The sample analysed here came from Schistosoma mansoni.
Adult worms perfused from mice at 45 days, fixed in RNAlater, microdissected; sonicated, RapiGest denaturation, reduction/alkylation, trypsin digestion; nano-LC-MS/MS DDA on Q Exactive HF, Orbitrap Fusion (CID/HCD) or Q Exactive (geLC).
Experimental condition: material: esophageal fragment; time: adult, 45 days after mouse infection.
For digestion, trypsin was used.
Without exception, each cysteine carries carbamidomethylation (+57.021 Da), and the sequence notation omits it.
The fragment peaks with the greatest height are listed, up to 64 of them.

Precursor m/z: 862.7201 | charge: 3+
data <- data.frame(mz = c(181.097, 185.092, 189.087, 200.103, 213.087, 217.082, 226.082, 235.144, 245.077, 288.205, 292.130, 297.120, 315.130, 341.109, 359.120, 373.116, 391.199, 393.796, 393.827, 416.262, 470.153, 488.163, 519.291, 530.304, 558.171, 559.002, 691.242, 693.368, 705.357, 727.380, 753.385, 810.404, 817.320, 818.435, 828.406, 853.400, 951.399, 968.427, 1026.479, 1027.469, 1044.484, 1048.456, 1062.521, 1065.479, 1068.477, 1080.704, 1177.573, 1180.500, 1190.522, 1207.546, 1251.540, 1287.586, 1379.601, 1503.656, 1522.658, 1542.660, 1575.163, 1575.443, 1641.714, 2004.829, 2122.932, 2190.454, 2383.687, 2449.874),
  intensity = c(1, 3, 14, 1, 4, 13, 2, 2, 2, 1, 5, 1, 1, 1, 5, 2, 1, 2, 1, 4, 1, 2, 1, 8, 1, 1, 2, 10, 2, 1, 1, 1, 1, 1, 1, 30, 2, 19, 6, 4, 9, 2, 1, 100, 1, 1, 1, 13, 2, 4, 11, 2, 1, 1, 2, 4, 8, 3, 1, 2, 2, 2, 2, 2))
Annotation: 288.205 is y2 +IR, 416.262 is y4 +GA, 530.304 is y5 +N, 693.368 is y6 +Y, 853.400 is y7 +C, 968.427 is y8 +D, 1065.479 is y9 +P, 1180.500 is y10 +D, 1251.540 is y11 +A, 1379.601 is y12 +Q, 1542.660 is y13 +Y, 217.082 is b2 +SE, 817.320 is b7, 1044.484 is b9 +KV, 1207.546 is b10 +Y, 951.399 is y8-NH3, 1048.456 is y9-NH3, 558.171 is b5-NH3, 1026.479 is b9-H2O, 1190.522 is b10-NH3, 1503.656 is b13-H2O, 189.087 is a2, 185.092 is int DP-CO, 200.103 is int QA, 213.087 is int DP, 245.077 is int DE, 292.130 is int YQ, 315.130 is int QAD, 341.109 is int END-H2O, 359.120 is int END, 373.116 is int PDC, 391.199 is int VYQ, 488.163 is int EEND, 519.291 is int KVYQ
Putative peptide: SEENDELKVYQADPDCYNGAIR (prob. 0.99)
Modified residues: only the fixed ones
Elemental formula: C108H164N30O42S
Calculated monoisotopic mass: 2585.1340 Da
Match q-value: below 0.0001
Precursor neutral mass: 2585.138 Da
Order taken from the database: S1-E2, E3-L7, K8-V9, G19-A20, I21-R22